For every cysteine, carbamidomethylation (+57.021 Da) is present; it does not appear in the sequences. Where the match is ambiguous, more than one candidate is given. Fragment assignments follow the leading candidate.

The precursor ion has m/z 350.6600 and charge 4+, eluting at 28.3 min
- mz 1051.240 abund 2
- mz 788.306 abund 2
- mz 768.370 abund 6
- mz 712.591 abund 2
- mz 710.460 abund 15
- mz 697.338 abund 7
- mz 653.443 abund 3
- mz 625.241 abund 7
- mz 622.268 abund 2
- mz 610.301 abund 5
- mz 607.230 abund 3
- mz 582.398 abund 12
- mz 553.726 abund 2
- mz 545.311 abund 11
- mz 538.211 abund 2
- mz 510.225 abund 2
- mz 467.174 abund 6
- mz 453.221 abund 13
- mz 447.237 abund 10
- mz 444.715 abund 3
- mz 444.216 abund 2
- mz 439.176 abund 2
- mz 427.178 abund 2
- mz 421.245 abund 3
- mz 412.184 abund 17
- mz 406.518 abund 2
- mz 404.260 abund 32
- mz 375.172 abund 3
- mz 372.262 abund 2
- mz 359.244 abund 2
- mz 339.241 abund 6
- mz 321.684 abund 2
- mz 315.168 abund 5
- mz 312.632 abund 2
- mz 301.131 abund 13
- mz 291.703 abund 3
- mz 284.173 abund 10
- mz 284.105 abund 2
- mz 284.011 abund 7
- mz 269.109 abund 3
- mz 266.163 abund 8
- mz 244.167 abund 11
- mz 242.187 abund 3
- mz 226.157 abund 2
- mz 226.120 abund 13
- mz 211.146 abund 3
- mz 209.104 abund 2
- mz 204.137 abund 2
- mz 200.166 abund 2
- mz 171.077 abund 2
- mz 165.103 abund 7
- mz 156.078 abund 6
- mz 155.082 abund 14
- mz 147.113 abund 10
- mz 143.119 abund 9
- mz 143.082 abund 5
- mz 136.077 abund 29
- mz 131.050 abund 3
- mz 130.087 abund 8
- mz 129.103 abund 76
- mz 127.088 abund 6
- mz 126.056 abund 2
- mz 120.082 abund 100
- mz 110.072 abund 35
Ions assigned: 147.113 -> y1 +K, 284.173 -> y2 +H, 447.237 -> y3 +Y, 610.301 -> y4 +Y, 697.338 -> y5 +S, 768.370 -> y6 +A, 453.221 -> y7^2 +H, 375.172 -> y9^3 +SM, 129.103 -> y1-H2O, 130.087 -> y1-NH3, 266.163 -> y2-H2O, 444.216 -> y7-H2O^2, 510.225 -> y8-NH3^2, 209.104 -> internal-HA, 269.109 -> internal-MH, 301.131 -> internal-YH, 427.178 -> internal-SMHA, 110.072 -> imm. H, 120.082 -> imm. F, 136.077 -> imm. Y
Proposed peptides:
- FQ[Deamidated]SMHASYYHK - confident, 98%
Modified residues: deamidation on Q2; Formula: C64H86N16O18S; Calculated mass: 1398.6027 Da; Precursor mass error: +5.9 ppm; Explained intensity: 58%; Observed mass: 1398.611 Da; Order not shown by the fragments: F1-Q2, S3-M4

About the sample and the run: The sample comes from Homo sapiens. Proteins were cut into peptides with trypsin. Dissociation method: HCD.